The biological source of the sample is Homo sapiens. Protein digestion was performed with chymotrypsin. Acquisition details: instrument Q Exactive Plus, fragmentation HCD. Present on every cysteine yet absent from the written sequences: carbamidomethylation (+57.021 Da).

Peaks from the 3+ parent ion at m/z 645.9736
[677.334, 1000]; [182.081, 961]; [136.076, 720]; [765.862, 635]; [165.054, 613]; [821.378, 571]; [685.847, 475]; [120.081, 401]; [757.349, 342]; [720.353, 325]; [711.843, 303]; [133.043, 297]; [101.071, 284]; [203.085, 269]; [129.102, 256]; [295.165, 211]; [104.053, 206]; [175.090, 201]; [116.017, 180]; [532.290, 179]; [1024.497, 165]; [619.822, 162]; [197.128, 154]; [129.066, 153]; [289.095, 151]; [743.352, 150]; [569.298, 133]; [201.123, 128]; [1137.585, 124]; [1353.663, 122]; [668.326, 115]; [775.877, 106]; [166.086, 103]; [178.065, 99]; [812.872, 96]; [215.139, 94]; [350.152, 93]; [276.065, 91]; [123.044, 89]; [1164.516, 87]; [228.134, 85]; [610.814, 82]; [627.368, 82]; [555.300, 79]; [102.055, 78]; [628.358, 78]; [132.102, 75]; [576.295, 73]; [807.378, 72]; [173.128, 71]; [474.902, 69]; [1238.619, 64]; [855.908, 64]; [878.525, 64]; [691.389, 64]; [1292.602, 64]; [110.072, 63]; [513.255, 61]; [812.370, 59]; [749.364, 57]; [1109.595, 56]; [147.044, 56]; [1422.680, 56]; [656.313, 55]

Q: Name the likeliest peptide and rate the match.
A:
* MAFKDRFQLTDCQIY, probability 99%

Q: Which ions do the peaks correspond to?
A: 101.071: immonium Q | 104.053: immonium M | 120.081: immonium F | 133.043: immonium C(cam) | 136.076: immonium Y | 175.090: a2 | 182.081: y1 | 197.128: LT-H2O internal | 203.085: b2 | 215.139: LT internal | 276.065: DC internal | 289.095: CQ internal | 295.165: y2 | 350.152: b3 | 569.298: b9²⁺ | 610.814: b10-H2O²⁺ | 619.822: b10²⁺ | 668.326: b11-H2O²⁺ | 677.334: b11²⁺ | 757.349: b12²⁺ | 812.370: b13-H2O²⁺ | 812.872: b13-NH3²⁺ | 821.378: b13²⁺ | 1024.497: b8 | 1109.595: a9 | 1137.585: b9 | 1353.663: b11

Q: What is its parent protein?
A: Dihydropyrimidinase-related protein 2 (DPYSL2, Q16555), residues 168 to 182.

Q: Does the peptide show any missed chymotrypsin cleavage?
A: 3, located after F3, F7 and L9.

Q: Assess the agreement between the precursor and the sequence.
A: The computed m/z is 645.9746; the error is therefore -1.5 ppm.

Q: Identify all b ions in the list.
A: b2, b3, b8, b9, b10, b11, b12 and b13.